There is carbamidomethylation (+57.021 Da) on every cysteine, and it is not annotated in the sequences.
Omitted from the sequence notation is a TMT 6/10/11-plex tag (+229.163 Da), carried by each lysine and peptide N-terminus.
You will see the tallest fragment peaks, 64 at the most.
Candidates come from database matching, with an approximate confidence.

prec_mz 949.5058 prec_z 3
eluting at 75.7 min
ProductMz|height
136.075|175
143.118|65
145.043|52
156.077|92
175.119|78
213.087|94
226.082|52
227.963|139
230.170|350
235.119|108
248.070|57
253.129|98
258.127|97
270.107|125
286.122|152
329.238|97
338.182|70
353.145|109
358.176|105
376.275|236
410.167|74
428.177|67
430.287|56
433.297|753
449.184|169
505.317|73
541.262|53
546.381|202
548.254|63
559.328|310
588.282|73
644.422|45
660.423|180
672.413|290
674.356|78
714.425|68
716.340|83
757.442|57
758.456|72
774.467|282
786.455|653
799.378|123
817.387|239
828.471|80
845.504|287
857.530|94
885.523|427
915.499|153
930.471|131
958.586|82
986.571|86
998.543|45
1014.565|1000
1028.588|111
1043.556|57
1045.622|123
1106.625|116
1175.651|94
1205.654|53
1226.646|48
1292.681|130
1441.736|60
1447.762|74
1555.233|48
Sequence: VTELNVEPDGTGLSCSLANNIGK
Match probability: 99%
Elemental formula: C115[13C]8H206N30[15N]2O42S
Calculated monoisotopic mass: 2845.4897 Da
Mass error: +2.1 ppm
Matched intensity: 68%
Bond coverage: 19 of 22
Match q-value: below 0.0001
From protein: Peroxiredoxin-5 (Prx5, Q960M4)
Protein's organism: Drosophila melanogaster
Measured neutral mass: 2845.496 Da
Order not fixed by the main ion series: P8-D9, G10-G12
Marked peaks: internal PD 213.087, intact tag 230.170, internal SC 248.070, internal PDG 270.107, b1 329.238, y1 376.275, internal PDGTG 428.177, b2 430.287, y2 433.297, internal PDGTGL 541.262, y3 546.381, b3 559.328, a4 644.422, y4 660.423, b4 672.413, y5-NH3 757.442, a5 758.456, y5 774.467, b5 786.455, y6-NH3 828.471, y6 845.504, a6 857.530, b6 885.523, y7 958.586, a7 986.571, b7 1014.565, y8-NH3 1028.588, y8 1045.622, y9 1205.654, b9 1226.646, y10 1292.681, b12 1441.736

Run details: Species of origin: Drosophila melanogaster. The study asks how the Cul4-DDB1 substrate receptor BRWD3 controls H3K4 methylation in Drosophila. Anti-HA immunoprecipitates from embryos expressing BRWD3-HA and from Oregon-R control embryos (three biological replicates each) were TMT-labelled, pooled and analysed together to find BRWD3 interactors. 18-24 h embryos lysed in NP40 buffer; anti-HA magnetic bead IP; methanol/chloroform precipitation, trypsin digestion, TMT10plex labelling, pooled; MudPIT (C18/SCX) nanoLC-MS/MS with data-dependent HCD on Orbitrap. Recorded for this sample: material: embryos; time: 18-24 h after egg laying; extract: anti-HA immunoprecipitation; mixed conditions: BRWD3-HA IP and Oregon-R control IP, 3 replicates each. Protein digestion was performed with trypsin. Fragmentation by HCD; spectra measured on Orbitrap Fusion.